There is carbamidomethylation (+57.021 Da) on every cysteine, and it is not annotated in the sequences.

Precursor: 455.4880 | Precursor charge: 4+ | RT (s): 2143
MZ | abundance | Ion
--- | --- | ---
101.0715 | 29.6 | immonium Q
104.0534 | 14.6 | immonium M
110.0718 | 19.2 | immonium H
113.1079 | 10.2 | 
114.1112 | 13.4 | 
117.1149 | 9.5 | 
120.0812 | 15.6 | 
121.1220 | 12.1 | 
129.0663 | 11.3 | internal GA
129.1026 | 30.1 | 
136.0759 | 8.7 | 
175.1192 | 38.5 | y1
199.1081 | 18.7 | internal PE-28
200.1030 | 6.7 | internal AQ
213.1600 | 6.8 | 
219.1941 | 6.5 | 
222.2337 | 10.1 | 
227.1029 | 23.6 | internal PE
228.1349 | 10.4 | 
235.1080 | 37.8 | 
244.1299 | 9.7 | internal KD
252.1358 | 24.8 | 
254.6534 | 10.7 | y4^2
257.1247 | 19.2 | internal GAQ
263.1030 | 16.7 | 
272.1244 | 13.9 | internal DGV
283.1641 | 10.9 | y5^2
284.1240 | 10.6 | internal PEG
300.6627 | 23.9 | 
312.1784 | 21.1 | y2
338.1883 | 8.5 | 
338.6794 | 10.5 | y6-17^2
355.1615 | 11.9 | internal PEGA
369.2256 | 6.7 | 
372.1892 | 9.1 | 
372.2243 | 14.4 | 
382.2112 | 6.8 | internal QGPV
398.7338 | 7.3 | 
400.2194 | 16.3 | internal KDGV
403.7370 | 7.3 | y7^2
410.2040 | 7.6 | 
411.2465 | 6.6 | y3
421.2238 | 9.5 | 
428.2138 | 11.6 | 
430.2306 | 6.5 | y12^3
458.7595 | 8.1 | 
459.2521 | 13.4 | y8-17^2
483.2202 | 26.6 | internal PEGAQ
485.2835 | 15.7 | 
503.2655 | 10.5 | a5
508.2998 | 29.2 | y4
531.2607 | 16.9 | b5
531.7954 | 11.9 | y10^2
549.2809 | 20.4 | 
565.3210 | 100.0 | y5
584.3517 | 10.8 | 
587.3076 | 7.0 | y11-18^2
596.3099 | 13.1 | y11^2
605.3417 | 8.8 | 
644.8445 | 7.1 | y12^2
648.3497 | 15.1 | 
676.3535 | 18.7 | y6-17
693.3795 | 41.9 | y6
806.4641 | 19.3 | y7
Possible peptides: {"MKDGVPEGAQLQGPVHR": "very high"}
Mods: none | Theoretical neutral mass: 1817.9207 Da | Explained intensity: 62% | Bonds covered: 10 of 16 | Neutral mass: 1817.923 Da | Order not shown by the fragments: M1-V5, G8-Q10

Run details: Taxonomy: Homo sapiens. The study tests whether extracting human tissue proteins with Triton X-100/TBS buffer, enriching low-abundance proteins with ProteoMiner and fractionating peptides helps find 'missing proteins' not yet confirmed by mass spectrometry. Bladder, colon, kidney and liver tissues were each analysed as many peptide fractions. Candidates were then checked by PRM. Peptide fragmentation: HCD.